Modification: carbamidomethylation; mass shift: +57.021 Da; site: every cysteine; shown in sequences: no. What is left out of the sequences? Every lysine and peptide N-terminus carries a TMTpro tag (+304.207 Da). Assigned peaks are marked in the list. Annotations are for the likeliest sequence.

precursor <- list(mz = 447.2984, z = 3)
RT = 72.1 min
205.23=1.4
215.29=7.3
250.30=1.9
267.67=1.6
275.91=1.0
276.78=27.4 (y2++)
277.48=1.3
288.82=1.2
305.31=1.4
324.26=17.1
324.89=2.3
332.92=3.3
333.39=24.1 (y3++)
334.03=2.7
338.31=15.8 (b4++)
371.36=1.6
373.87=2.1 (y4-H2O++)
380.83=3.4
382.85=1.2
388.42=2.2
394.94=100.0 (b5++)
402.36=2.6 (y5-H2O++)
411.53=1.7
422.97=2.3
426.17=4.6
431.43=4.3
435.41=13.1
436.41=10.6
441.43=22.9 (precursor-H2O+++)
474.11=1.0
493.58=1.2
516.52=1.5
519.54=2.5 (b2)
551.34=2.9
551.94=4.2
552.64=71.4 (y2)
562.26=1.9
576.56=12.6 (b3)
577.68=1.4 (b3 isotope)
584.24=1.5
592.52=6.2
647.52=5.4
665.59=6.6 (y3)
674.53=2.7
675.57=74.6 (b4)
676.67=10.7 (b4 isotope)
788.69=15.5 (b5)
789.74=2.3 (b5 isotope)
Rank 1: TIGVITK
Conf.: medium, 80%
Close rivals: something else, very low, 20%

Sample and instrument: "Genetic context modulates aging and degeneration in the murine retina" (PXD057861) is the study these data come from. The sample under study is from Mus musculus. Sample conditions: material: retina; mixed conditions: nine mouse strains at 4, 12 and 18 months, both sexes, plus pooled carrier channel. enzyme=trypsin. The instrument was Orbitrap Eclipse, and the fragmentation method was CID. Expect fragment mass errors of up to 0.5 m/z.